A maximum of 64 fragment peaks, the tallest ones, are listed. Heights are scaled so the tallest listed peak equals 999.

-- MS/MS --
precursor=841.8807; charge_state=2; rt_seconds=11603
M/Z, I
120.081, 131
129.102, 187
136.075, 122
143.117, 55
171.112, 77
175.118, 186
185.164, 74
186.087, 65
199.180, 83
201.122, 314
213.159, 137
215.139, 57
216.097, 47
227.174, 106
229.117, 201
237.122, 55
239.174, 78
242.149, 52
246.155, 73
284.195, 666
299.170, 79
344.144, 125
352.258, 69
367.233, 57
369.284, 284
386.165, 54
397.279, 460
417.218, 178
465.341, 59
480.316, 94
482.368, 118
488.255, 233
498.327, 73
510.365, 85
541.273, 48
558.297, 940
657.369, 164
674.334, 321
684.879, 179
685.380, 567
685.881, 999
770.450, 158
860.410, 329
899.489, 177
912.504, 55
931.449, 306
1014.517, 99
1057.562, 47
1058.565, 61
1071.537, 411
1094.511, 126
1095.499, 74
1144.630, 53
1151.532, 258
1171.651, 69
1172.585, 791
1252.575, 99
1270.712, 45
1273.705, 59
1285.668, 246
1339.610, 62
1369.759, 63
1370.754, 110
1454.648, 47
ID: DLDSTGYAWWAGNAR (confidence 99%)
Chemical formula: C75H103N21O24 | Theoretical neutral mass: 1681.7485 Da | Precursor mass error: -1.0 ppm | Bond coverage: 12 of 14 | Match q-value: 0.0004 | Precursor neutral mass: 1681.747 Da | Residues whose order the peaks leave open: D1-L2, G12-N13
Marked peaks: y7+ 860.410 | y6+ 674.334 | a2+ 201.122 | y8+ 931.449 | y10+ 1151.532 | y5+ 488.255 | b2+ 229.117 | y1+ 175.118 | y4+ 417.218 | y9+ 1094.511 | b3+ 344.144 | immonium Y 136.075 | y11+ 1252.575 | y2+ 246.155 | y12+ 1339.610 | y13+ 1454.648

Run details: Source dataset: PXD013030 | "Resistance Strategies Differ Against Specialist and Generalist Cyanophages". The proteins were cleaved with trypsin. The instrument was Q Exactive, and the fragmentation method was HCD.